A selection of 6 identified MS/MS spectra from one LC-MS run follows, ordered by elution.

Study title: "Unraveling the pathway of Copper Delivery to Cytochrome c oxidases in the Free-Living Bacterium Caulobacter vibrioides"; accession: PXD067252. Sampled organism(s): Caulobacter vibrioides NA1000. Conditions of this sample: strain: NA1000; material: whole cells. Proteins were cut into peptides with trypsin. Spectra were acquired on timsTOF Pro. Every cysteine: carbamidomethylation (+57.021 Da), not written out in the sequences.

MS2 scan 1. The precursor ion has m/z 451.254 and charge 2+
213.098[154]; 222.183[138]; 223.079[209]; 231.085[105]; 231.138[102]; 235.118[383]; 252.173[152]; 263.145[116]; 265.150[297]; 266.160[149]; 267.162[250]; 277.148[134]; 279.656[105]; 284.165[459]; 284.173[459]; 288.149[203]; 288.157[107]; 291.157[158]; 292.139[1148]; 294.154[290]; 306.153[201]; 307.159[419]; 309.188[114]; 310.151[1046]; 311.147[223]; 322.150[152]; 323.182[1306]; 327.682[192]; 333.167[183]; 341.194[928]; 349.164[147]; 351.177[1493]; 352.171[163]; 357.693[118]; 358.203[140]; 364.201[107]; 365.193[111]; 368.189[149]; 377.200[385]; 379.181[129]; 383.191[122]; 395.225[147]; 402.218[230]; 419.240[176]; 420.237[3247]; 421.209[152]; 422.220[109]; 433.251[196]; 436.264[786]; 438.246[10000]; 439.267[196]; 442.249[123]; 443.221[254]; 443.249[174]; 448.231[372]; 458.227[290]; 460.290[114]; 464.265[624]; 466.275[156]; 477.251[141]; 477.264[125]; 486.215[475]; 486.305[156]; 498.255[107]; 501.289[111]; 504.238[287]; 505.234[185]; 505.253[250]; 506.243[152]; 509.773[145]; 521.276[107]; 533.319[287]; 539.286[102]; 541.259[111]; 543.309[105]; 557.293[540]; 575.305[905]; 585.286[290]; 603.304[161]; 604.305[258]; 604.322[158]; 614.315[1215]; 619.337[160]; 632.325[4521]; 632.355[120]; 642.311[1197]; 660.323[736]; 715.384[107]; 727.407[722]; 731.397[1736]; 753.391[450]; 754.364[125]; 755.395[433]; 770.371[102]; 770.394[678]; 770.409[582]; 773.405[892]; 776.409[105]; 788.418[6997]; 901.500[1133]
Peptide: IGVGHPGHK (near certain, 99%)
Theoretical neutral mass: 900.4930 Da
Observed mass: 900.493 Da
Matched peaks: y4 438.246; y8 788.418; y6 632.325; y4-H2O 420.237; y7 731.397; int. GVGH 351.177; y3-H2O 323.182; int. GHP 292.139; prec 901.500; y3 341.194; y5 575.305; b5 464.265; y2 284.173; b8 755.395; int. HP 235.118; int. VGH 294.154; b3-H2O 252.173; y2-H2O 266.160; int. GHPG 349.164; prec-H2O^2 442.249; y7-NH3^2 357.693; b4-H2O 309.188; y5^2 288.157; b6-H2O 543.309

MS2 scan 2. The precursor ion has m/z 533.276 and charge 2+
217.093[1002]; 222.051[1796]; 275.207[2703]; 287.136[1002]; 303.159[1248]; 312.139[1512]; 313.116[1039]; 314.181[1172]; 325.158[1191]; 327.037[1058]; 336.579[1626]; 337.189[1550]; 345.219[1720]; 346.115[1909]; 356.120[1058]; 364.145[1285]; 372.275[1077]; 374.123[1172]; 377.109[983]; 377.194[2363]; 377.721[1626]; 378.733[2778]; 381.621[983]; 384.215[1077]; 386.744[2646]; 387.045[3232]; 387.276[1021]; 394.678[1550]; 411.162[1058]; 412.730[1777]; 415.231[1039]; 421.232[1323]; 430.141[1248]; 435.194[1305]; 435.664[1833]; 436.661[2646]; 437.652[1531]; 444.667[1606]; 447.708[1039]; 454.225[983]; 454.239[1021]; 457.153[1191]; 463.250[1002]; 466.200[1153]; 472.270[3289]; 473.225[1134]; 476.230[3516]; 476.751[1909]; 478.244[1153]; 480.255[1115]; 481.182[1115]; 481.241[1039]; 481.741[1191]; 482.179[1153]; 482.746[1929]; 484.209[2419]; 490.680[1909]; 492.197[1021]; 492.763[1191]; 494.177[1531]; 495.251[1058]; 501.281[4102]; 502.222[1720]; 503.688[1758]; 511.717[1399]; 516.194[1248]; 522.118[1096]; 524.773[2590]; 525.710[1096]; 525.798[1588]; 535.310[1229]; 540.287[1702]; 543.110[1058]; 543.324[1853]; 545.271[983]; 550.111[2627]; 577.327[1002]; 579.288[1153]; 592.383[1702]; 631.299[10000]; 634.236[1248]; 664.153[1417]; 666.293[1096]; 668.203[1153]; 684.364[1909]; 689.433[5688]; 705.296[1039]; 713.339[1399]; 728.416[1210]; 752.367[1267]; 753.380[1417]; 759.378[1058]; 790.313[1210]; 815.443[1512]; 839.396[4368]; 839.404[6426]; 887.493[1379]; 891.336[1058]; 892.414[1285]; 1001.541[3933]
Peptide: NDM[Oxidation]PGFIKK (very likely, 90%)
Theoretical neutral mass: 1064.5325 Da
Observed mass: 1064.537 Da
Matched peaks: y6 689.433; y2 275.207; y6^2 345.219; y5 592.383; y8-CH4SO 887.493; b3-CH4SO 313.116; b3 377.109

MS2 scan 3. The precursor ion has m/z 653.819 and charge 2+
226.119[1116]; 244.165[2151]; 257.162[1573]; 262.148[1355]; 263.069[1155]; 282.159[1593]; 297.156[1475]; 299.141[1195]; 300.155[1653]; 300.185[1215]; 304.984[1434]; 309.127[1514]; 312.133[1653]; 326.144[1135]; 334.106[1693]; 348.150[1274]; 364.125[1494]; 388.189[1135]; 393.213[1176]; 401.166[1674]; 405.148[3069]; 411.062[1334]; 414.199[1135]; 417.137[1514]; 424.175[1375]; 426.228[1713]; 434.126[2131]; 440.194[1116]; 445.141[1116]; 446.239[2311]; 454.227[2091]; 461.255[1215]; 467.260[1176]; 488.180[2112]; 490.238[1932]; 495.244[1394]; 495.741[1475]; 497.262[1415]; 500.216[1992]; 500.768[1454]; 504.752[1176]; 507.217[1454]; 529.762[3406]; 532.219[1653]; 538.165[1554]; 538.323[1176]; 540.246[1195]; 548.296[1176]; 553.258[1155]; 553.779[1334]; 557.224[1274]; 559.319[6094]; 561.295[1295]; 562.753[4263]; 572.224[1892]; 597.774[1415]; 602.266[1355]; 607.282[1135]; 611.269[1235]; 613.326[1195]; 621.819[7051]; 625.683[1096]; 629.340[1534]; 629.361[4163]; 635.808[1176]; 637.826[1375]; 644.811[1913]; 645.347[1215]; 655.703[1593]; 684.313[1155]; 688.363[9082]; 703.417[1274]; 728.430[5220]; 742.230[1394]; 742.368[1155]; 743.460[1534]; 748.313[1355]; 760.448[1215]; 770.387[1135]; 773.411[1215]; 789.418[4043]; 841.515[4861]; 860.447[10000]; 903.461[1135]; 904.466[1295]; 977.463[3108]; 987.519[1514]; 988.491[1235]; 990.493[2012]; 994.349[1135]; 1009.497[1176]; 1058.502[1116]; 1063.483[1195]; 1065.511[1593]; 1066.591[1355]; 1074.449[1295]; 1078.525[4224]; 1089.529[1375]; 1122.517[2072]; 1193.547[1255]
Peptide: LADM[Oxidation]ATELEAAR (near certain, 99%)
Theoretical neutral mass: 1305.6235 Da
Observed mass: 1305.623 Da
Matched peaks: y8 860.447; y6 688.363; prec-CH4SO^2 621.819; y5 559.319; y7 789.418; y4 446.239; b5-CH4SO 454.227; y10 1122.517; b5-H2O 500.216; prec-H2O^2 644.811; int. ADM[Oxidation] 334.106; b3 300.155; y9-H2O^2 495.244; b7 748.313; y11 1193.547

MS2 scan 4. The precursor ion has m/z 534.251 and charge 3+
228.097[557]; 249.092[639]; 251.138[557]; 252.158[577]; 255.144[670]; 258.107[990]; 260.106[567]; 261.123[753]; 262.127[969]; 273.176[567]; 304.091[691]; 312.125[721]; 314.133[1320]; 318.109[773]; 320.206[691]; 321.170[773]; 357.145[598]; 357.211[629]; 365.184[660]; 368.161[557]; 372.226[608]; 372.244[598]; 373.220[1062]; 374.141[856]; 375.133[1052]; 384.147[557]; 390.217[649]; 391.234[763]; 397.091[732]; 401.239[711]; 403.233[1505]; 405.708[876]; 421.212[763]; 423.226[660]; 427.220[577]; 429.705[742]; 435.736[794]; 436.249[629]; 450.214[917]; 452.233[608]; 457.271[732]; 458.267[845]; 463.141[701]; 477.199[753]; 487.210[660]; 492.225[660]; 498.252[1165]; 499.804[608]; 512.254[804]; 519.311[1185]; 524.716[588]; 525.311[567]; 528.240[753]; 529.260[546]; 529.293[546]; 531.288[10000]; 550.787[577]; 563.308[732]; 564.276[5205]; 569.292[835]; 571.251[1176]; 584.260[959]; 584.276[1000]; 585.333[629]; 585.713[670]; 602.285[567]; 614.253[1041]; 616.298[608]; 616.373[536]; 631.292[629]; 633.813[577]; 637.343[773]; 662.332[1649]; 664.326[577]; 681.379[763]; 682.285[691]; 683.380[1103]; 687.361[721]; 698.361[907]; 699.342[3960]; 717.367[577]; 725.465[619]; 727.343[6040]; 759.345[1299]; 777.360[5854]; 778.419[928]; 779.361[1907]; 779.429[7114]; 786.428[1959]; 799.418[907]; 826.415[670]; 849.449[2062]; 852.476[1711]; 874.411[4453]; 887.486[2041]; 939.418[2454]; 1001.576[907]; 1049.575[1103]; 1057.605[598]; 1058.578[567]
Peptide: HLPTDYPDMGAVER (very likely, 90%)
Theoretical neutral mass: 1599.7351 Da
Observed mass: 1599.731 Da
Matched peaks: y5 531.288; b6 727.343; y7 777.360; b5 564.276; y8 874.411; b8 939.418; y6 662.332; y3 403.233; int. PTD 314.133; y7-H2O 759.345; int. DMGA 375.133; int. PTDY 477.199; prec-H2O^3 528.240; a3 320.206; int. LPTD 427.220; int. MGA 260.106

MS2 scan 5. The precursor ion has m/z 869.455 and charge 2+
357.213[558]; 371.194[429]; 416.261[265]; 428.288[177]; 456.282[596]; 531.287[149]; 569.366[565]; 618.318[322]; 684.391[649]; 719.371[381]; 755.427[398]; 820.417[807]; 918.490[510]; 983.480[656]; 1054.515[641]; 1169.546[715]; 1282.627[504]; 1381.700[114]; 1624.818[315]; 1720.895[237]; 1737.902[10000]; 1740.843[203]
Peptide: LKDVLDAYTTSDLQR (near certain, 99%)
Theoretical neutral mass: 1736.8945 Da
Observed mass: 1736.895 Da
Matched peaks: prec 1737.902; y7 820.417; y10 1169.546; y8 983.480; b6 684.391; y9 1054.515; b4 456.282; b5 569.366; b3 357.213; b8 918.490; y11 1282.627; b7 755.427; y6 719.371; y5 618.318; y14 1624.818; y3 416.261; a4 428.288; y4 531.287; y12 1381.700

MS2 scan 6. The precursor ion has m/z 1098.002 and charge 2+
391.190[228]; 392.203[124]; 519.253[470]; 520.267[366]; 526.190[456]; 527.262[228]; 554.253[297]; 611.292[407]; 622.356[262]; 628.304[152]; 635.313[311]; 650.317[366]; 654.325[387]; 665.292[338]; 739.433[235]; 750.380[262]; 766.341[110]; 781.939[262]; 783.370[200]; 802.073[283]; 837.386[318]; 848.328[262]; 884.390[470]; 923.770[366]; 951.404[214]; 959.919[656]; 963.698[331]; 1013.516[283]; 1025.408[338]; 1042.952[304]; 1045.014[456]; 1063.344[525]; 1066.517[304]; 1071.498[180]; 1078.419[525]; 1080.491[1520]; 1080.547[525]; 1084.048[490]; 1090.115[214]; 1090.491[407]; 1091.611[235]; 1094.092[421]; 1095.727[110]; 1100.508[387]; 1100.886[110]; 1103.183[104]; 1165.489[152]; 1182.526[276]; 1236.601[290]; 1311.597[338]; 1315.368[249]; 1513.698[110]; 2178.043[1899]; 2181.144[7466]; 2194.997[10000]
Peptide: LYNYGATTETPFSDM[Oxidation]NGLGK (very likely, 90%)
Theoretical neutral mass: 2193.9889 Da
Observed mass: 2193.989 Da
Matched peaks: prec 2194.997; y18^2 959.919; b5 611.292; b6-NH3 665.292; y12 1311.597; y8 837.386; y6 635.313; b4 554.253; y11 1182.526; b3 391.190; y18-NH3^2 951.404; b7 783.370; b7-NH3 766.341; y14 1513.698